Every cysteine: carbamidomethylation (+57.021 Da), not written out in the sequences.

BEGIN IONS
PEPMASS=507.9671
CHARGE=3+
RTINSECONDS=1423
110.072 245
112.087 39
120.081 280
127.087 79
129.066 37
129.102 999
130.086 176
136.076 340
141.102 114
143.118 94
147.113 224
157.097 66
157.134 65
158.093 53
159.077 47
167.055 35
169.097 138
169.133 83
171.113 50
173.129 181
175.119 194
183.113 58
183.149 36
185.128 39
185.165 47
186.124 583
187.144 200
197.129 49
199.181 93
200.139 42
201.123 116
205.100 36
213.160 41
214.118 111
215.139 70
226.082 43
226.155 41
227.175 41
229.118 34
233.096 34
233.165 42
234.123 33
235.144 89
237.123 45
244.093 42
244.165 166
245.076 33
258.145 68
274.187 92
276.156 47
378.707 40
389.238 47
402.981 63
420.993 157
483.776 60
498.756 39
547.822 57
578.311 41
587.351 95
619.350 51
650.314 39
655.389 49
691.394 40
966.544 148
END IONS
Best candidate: NVTLKPIHMVLEK (99%)
Elemental formula: C69H120N18O18S; Mass error: +3.0 ppm; Matched intensity: 43%; Backbone bonds with an ion: 8 of 12; Source protein: Homoserine kinase (thrB, B6EKY7); Observed mass: 1520.879 Da; Stretches of unproven order: N1-V2, T3-L4, P6-I7, M9-V10
Labelled peaks:
* 129.102 = y1-H2O
* 186.124 = a2
* 110.072 = imm. H
* 147.113 = y1
* 130.086 = y1-NH3
* 966.544 = y8
* 214.118 = b2
* 258.145 = y2-H2O
* 483.776 = y8^2
* 547.822 = y9^2
* 619.350 = y5
* 389.238 = y3
* 276.156 = y2
* 578.311 = int(PIHMV)
* 378.707 = y6^2
* 691.394 = int(PIHMVL)

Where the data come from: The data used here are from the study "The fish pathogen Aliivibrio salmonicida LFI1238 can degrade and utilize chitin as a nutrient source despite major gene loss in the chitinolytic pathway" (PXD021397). This one is from Aliivibrio salmonicida LFI1238. Conditions of this sample: strain: LFI1238; medium: minimal medium with 1% beta-chitin as sole carbon source; time: mid-exponential phase. Peptides were produced with trypsin as the protease. Spectra were recorded on Q Exactive using HCD fragmentation.